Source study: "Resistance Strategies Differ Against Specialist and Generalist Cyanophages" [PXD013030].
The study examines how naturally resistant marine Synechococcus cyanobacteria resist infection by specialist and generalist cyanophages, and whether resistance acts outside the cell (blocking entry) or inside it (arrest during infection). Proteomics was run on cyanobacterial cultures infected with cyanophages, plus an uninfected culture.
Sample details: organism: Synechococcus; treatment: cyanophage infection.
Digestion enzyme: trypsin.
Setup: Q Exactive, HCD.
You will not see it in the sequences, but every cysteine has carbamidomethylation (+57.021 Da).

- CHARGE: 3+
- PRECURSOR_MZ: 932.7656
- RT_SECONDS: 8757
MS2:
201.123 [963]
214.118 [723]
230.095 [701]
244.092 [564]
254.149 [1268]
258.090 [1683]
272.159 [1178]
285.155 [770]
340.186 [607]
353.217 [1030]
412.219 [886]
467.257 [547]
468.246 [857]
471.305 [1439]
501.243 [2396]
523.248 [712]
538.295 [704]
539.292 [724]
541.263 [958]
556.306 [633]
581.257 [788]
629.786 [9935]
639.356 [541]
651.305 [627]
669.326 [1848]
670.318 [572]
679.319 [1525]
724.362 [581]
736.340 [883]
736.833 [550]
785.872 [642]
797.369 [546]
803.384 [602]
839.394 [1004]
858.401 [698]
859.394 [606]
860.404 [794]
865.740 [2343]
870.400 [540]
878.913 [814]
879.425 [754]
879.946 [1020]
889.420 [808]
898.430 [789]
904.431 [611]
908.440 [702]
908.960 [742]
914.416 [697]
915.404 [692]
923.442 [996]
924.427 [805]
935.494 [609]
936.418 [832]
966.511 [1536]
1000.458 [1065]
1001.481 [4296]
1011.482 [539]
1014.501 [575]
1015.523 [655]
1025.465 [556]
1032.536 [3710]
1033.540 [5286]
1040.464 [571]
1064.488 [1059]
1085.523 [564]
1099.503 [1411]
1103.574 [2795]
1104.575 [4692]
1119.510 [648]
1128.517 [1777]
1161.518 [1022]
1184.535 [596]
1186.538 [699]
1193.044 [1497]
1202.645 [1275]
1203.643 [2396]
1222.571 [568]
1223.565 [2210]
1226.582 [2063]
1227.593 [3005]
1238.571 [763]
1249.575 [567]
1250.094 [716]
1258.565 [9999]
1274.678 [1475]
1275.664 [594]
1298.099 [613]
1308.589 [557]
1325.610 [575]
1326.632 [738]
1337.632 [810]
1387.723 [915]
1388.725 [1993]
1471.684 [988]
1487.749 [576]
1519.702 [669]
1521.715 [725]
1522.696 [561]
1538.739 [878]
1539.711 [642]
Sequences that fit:
1. GGSPLEQQQDWVNVPCPSCGEPAKR (confidence 0.99)
Modified residues: only the fixed ones; Chemical formula: C117H182N36O40S2; Share of listed intensity explained: 49%; Backbone bonds with an ion: 16 of 24; Residues whose order the peaks leave open: G1-S3, S18-E21, P22-R25
Interpreted peaks: internal VN (214.12), internal PC-CO (230.10), internal QD (244.09), internal PC (258.09), internal PLE (340.19), b5 (412.22), internal PLEQ (468.25), y4 (471.31), y9^2 (501.24), b6-H2O (523.25), b6 (541.26), y10^2 (581.26), y11^2 (629.79), y6-H2O (639.36), b7-H2O (651.31), b7 (669.33), y12-H2O^2 (670.32), y12^2 (679.32), internal PLEQQQ (724.36), y13^2 (736.34), y14^2 (785.87), b8 (797.37), y22^3 (865.74), y15-NH3^2 (870.40), y15^2 (878.91), y8 (904.43), y16^2 (936.42), y17^2 (1000.46), y9 (1001.48), b10 (1040.46), y18^2 (1064.49), y19-H2O^2 (1119.51), y19^2 (1128.52), y10 (1161.52), y20-NH3^2 (1184.54), y20^2 (1193.04), y21^2 (1249.58), y11 (1258.57), y22^2 (1298.10), b12-NH3 (1308.59), b12 (1325.61), y13 (1471.68), b14-NH3 (1521.72), b14 (1538.74)